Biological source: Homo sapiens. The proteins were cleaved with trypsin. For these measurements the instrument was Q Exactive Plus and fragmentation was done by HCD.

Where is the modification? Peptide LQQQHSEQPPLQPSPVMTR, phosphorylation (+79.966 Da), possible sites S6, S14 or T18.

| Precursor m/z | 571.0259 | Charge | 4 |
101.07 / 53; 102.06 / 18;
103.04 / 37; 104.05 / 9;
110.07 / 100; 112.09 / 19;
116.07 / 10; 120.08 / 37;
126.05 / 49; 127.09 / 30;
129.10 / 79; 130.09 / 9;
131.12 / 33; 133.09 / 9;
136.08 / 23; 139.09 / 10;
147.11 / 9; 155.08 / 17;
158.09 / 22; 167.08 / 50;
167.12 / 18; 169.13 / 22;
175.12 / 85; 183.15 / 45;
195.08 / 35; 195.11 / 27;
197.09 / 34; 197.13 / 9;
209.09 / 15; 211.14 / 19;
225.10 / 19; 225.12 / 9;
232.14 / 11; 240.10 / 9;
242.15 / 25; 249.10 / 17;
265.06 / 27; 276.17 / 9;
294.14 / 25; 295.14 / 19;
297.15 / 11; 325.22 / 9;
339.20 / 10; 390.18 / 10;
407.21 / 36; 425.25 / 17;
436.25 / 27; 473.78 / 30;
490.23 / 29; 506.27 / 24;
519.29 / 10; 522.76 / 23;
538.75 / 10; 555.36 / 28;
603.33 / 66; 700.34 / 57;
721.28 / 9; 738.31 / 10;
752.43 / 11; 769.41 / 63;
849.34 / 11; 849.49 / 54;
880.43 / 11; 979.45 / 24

S14, not T18, is consistent with y3 at 407.21, y4 at 506.27 and y5 at 603.33. b8^2 at 490.23, b9^2 at 538.75 and b8 at 979.45 can be explained by S14 but not by S6. The modified residue is S14: LQQQHSEQPPLQPS(+79.97)PVMTR.

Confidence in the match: 99%
Explained peaks: Q immonium = 101.07, E immonium = 102.06, M immonium = 104.05, H immonium = 110.07, R-NH3 immonium = 112.09, y1-NH3 = 158.09, y1 = 175.12, b2-NH3 = 225.12, b2 = 242.15, y2 = 276.17, PLQ internal = 339.20, y3-NH3 = 390.18, y3 = 407.21, QPPL internal = 436.25, b8^2 = 490.23, y4 = 506.27, b9^2 = 538.75, y5 = 603.33, y7-H3PO4 = 769.41, b8 = 979.45